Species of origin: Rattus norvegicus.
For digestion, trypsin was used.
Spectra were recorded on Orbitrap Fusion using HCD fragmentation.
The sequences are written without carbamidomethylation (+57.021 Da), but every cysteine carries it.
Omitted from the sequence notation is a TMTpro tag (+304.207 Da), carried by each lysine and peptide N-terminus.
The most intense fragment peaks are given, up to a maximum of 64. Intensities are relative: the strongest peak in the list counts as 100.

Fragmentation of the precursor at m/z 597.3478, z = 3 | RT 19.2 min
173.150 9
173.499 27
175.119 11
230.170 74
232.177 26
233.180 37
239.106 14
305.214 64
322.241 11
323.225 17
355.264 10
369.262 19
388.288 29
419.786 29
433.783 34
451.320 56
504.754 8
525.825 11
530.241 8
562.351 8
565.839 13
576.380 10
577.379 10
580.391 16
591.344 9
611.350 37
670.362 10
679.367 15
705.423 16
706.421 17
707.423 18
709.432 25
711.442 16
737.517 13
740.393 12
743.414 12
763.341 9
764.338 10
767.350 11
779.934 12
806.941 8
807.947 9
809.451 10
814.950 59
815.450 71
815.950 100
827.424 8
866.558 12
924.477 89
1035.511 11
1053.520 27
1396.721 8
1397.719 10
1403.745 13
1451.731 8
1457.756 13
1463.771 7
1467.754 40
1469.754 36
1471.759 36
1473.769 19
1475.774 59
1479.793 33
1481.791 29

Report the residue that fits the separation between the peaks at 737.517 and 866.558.
Delta = 129.041; match: glutamate (E) (residue mass 129.043).

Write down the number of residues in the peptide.
7 residues long.

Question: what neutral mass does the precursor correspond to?
Computed: 1789.022 Da. Method: (m/z − 1.00728) × 3.

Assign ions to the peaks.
{"451.320": "y1", "611.350": "y2", "740.393": "y3", "827.424": "y4", "924.477": "y5", "1053.520": "y6", "737.517": "b1", "369.262": "b1++", "866.558": "b2", "433.783": "b2++", "525.825": "b4++", "670.362": "b6++", "1035.511": "y6-H2O", "591.344": "precursor-H2O+++", "305.214": "tag ion"}

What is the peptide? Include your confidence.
{"KEPSECK": "confident"}

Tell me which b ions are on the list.
b1, b2, b4 and b6.

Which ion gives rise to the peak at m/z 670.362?
At m/z 670.362 the ion is b6++, which denotes the first 6 residues (KEPSEC), charge 2+.